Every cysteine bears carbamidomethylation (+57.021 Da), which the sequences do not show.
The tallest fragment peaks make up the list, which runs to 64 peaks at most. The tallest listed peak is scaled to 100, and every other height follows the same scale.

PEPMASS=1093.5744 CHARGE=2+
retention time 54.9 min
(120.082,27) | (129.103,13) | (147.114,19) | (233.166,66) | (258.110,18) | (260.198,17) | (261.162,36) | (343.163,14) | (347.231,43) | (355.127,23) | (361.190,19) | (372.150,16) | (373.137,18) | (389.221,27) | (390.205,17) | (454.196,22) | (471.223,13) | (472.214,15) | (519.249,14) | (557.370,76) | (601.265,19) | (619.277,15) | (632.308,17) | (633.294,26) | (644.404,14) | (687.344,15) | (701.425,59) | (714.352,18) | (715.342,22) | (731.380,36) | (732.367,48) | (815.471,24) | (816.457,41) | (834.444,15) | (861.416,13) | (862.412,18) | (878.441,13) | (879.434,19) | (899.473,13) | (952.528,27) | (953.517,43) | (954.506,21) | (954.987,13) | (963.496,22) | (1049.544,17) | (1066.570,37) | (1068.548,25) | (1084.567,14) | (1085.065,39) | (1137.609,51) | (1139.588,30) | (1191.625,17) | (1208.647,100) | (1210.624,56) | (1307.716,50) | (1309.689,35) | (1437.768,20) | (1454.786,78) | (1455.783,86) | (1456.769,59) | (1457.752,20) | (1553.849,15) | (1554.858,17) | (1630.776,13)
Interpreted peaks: 147.114 is y1 +K, 260.198 is y2 +I, 347.231 is y3 +S, 557.370 is y5 +PL, 644.404 is y6 +S, 701.425 is y7 +G, 815.471 is y8 +N, 952.528 is y9 +H, 1066.570 is y10 +N, 1137.609 is y11 +A, 1208.647 is y12 +A, 1307.716 is y13 +V, 1454.786 is y14 +F, 1553.849 is y15 +V, 963.496 is y18++ +Q(deam)EN, 261.162 is b2 +FI, 390.205 is b3 +Q(deam), 519.249 is b4 +E, 633.294 is b5 +N, 732.367 is b6 +V, 879.434 is b7 +F, 1049.544 is b9 +VA, 129.103 is y1-H2O, 1191.625 is y12-NH3, 1437.768 is y14-NH3, 954.987 is y18-NH3++, 714.352 is b6-H2O, 715.342 is b6-NH3, 861.416 is b7-H2O, 862.412 is b7-NH3, 233.166 is a2, 1084.567 is prec-H2O++, 1085.065 is prec-NH3++, 343.163 is int ENV, 355.127 is int Q(deam)EN-H2O, 361.190 is int NVF, 373.137 is int Q(deam)EN, 389.221 is int FVAA, 120.082 is imm F, 1455.783 is y14 13C, 1554.858 is y15 13C
Match: FIQ(deam)ENVFVAANHNGSPLSIK
Confidence: strong, 95%
Mods: deamidation on Q3; Mass error: +8.0 ppm; Cleavages seen: 17 of 19; Neutral mass: 2185.134 Da; Order taken from the database: F1-I2, P16-L17

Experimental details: The sample derives from Homo sapiens. For digestion, trypsin was used. MS/MS fragmentation: HCD.